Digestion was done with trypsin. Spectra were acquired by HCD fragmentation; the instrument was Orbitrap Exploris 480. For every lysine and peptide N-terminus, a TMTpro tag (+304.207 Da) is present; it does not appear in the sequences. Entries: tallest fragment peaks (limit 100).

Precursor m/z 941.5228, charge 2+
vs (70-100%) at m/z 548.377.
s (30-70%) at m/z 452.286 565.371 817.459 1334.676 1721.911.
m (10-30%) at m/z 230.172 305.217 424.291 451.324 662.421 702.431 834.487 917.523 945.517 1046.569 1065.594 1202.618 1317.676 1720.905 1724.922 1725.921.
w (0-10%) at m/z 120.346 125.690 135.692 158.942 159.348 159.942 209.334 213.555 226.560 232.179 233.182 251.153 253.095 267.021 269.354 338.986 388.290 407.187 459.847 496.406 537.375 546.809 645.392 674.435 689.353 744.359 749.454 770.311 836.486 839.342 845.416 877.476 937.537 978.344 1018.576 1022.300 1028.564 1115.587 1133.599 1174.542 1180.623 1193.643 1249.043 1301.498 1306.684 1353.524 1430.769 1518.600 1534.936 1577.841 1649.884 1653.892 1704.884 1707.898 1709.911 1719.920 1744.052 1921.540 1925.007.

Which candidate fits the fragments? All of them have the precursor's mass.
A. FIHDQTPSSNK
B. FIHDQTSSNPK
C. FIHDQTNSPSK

FIHDQTSSNPK, option B.

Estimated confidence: very strong
Peak assignments:
ion	m/z
int(IH)	251.153
int(HD)	253.095
whole tag	305.217
a1	424.291
y1	451.324
b1	452.286
a2	537.375
y2	548.377
b2	565.371
y3-NH3	645.392
y3	662.421
a3	674.435
b3	702.431
y4	749.454
b4	817.459
y5	836.486
a5	917.523
y6	937.537
b5	945.517
a6	1018.576
b6-H2O	1028.564
b6	1046.569
y7	1065.594
b7-H2O	1115.587
b7	1133.599
y8	1180.623
b8-H2O	1202.618
a9	1306.684
y9	1317.676
b9	1334.676
y10	1430.769